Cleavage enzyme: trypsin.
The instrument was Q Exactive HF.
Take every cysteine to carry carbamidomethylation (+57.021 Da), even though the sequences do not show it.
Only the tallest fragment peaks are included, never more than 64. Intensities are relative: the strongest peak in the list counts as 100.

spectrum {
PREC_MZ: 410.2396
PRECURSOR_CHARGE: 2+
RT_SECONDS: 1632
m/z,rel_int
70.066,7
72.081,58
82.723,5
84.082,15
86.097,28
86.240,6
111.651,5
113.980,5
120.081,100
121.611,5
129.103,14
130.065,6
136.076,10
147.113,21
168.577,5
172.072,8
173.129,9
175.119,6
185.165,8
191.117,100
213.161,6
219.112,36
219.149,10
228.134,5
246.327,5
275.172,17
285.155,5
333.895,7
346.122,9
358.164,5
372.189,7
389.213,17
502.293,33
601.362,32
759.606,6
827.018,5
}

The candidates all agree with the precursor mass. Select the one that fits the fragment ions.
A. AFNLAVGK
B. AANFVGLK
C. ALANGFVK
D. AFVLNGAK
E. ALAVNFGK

The answer is D. Matched fragment ions of the b and y series: 3 for A, 1 for B, 1 for C, 6 for D and 1 for E.

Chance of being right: 0.99
Ion assignments:
y1	147.11
y3	275.17
y4	389.21
y5	502.29
y6	601.36
b2	219.11
y1-H2O	129.10
y4-NH3	372.19
a2	191.12
internal NG	172.07
internal VL-CO	185.17
internal VL	213.16
internal LN	228.13
internal LNG	285.16
imm. V	72.08
imm. K-NH3	84.08
imm. L/I	86.10
imm. F	120.08